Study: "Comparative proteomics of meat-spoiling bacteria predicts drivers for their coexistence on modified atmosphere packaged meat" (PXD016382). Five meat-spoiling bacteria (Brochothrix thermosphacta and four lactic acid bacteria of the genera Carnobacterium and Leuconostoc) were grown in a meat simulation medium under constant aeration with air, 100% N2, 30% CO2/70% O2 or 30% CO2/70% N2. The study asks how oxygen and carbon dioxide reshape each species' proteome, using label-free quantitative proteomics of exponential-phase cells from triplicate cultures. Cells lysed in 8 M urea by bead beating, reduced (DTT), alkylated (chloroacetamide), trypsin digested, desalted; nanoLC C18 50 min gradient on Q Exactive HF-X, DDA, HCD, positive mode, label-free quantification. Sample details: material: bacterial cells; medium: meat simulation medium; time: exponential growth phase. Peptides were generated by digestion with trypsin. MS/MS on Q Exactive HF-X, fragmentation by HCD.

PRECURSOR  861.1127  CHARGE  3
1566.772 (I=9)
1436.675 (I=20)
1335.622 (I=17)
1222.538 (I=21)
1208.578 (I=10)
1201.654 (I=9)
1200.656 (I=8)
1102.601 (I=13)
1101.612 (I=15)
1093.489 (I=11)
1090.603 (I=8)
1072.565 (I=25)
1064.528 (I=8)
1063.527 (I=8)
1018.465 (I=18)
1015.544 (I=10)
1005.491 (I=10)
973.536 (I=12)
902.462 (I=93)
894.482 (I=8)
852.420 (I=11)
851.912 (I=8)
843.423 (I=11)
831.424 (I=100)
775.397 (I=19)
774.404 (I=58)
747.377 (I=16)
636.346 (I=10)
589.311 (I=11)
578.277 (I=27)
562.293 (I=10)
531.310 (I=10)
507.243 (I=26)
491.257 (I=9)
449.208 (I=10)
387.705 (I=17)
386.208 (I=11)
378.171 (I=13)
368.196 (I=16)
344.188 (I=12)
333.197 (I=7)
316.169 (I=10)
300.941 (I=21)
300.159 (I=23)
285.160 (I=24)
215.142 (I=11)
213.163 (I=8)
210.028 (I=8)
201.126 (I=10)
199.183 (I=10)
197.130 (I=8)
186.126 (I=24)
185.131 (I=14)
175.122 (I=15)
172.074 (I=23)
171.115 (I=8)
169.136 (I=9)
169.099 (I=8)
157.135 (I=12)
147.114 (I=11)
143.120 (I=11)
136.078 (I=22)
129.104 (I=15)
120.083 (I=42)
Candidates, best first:
* IADYVFK(cam)PNAEGFGIAGPVAGMSGR (70%)
Precursor neutral mass: 2580.316 Da
Assignments:
831.424,y9
902.462,y10
774.404,y8
120.083,immonium F
578.277,y6
507.243,y5
1072.565,y12
300.159,b3
136.078,immonium Y
387.705,y8(2+)
175.122,y1
185.131,b2
378.171,int. DYV
157.135,a2
973.536,b8-H2O
143.120,int. GI-CO
1015.544,y11
449.208,int. ADYV
562.293,b5
1566.772,b14
169.136,int. PV-CO
171.115,int. GI
197.130,int. PV
894.482,b7
333.197,int. FK(cam)